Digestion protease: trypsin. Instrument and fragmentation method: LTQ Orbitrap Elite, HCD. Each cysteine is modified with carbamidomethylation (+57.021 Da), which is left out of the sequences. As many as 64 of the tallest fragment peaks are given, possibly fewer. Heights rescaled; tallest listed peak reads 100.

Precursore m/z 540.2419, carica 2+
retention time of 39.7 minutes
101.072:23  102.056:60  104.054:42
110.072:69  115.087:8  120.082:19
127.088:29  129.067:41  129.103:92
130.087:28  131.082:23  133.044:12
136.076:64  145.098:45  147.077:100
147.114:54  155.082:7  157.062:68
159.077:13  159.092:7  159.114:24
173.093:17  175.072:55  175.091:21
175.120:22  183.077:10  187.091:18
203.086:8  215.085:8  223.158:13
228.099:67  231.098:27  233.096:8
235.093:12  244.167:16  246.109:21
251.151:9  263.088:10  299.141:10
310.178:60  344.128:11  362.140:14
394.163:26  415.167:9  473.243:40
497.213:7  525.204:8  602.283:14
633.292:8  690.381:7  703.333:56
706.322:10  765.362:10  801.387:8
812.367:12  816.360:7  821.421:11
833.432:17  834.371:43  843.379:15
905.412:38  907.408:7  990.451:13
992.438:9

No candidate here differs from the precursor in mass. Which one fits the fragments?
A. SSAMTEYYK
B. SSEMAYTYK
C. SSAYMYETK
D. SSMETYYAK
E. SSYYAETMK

SSAMTEYYK, choice A. The b and y ions that match come to 10 for A, 5 for B, 6 for C, 4 for D and 4 for E.

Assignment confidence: secure
Fragment annotation:
- 102.056: imm E
- 104.054: imm M
- 129.103: y1-H2O
- 130.087: y1-NH3
- 131.082: internal-SA-CO
- 136.076: imm Y
- 147.077: a2
- 147.114: y1
- 157.062: b2-H2O
- 159.077: internal-SA
- 175.072: b2
- 175.091: internal-AM-CO
- 203.086: internal-AM
- 215.085: internal-MT-H2O
- 228.099: b3-H2O
- 231.098: internal-TE
- 233.096: internal-MT
- 246.109: b3
- 310.178: y2
- 344.128: internal-MTE-H2O
- 362.140: internal-MTE
- 394.163: internal-TEY
- 473.243: y3
- 525.204: internal-MTEY
- 602.283: y4
- 703.333: y5
- 816.360: y6-H2O
- 834.371: y6
- 905.412: y7
- 992.438: y8